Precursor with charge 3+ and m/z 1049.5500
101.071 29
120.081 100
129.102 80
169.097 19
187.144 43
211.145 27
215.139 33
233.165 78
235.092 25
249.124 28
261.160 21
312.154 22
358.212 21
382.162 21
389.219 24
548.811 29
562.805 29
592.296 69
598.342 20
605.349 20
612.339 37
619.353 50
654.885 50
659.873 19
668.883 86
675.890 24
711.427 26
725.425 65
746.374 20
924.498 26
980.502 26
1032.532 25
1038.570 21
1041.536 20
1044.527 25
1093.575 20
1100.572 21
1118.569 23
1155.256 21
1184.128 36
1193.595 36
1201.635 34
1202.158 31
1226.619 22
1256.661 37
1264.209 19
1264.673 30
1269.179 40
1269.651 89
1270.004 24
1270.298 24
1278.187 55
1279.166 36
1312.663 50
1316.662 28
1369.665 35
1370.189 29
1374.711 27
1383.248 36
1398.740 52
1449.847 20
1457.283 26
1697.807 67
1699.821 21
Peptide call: RPENEGKTIVVLLPDTGDRYLSTPLFTD (prob. 0.90)
PTMs: none; Error: -0.4 ppm; Bond coverage: 9 of 27; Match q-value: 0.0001; Taxon: Akkermansia muciniphila
Identified fragments:
mz,ion
235.092,y2 +TD
382.162,y3 +F
592.296,y5 +PL
1697.807,y15
249.124,b4++
562.805,b10++
612.339,b11++ +V
668.883,b12++ +L
1449.847,b13 +L
725.425,b13++
1184.128,b21++
1278.187,b23++ +ST
1383.248,b25++ +PL
659.873,b12-H2O++
1269.179,b23-H2O++
1269.651,b23-NH3++
1374.711,b25-NH3++
358.212,internal PLF
120.081,imm F

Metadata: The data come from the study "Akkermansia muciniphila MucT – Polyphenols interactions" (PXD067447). Species of origin: Akkermansia muciniphila ATCC BAA-835. Sample details: strain: MucT (ATCC BAA-835); material: cells; medium: basal medium; treatment: vehicle control; time: 12 h. The digesting enzyme was trypsin. Setup: Orbitrap Exploris 480, HCD.